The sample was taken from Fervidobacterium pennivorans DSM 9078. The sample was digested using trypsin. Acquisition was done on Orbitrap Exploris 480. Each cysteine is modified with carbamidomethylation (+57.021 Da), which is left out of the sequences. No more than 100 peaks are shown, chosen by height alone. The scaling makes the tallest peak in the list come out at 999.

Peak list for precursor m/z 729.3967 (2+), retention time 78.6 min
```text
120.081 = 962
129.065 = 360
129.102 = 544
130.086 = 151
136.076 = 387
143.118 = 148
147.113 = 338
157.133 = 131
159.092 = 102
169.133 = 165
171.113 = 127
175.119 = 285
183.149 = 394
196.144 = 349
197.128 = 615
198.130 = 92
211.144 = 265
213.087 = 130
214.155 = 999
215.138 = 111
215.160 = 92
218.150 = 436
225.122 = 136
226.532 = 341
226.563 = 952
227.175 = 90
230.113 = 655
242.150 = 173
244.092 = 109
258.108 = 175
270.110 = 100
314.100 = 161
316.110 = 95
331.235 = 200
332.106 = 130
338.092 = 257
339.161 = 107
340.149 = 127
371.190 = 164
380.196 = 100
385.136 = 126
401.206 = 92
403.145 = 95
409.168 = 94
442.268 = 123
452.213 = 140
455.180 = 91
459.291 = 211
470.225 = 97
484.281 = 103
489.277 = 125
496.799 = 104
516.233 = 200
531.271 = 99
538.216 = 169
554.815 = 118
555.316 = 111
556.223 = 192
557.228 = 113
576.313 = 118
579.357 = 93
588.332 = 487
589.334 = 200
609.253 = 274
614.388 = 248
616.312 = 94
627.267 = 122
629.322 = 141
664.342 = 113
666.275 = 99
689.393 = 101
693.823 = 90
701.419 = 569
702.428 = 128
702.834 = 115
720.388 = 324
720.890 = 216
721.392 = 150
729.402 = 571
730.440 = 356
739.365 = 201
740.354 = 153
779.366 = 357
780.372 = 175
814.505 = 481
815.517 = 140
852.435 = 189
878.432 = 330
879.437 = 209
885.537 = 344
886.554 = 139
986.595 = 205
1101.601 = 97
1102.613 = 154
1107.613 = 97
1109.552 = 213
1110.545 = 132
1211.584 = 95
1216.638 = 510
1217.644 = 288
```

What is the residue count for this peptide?
Residues: 13.

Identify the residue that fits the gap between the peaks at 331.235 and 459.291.
Gap 128.056: glutamine (Q), residue mass 128.059.

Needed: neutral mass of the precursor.
Mass (neutral) 1456.779 Da, computed as (m/z − 1.00728) × 2.

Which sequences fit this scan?
QIDDTALIEQIAK, 99%

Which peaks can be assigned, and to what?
[(129.102, "y1-H2O"), (130.086, "y1-NH3"), (147.113, "y1"), (214.155, "a2"), (215.160, "a2 iso1"), (218.150, "y2"), (225.122, "b2-NH3"), (242.150, "b2"), (314.100, "int(DDT-H2O)"), (331.235, "y3"), (332.106, "int(DDT)"), (339.161, "b3-H2O"), (340.149, "b3-NH3"), (371.190, "int(IEQ)"), (401.206, "int(DTAL)"), (403.145, "int(DDTA)"), (442.268, "y4-NH3"), (455.180, "b4-NH3"), (459.291, "y4"), (556.223, "b5-NH3"), (557.228, "b5-NH3 iso1"), (588.332, "y5"), (589.334, "y5 iso1"), (627.267, "b6-NH3"), (701.419, "y6"), (702.428, "y6 iso1"), (720.388, "parent-H2O++"), (720.890, "parent-H2O++ iso1"), (721.392, "parent-H2O++ iso2"), (739.365, "b7-H2O"), (740.354, "b7-NH3"), (814.505, "y7"), (852.435, "b8-H2O"), (885.537, "y8"), (986.595, "y9"), (1101.601, "y10"), (1109.552, "b10-H2O"), (1216.638, "y11"), (1217.644, "y11 iso1")]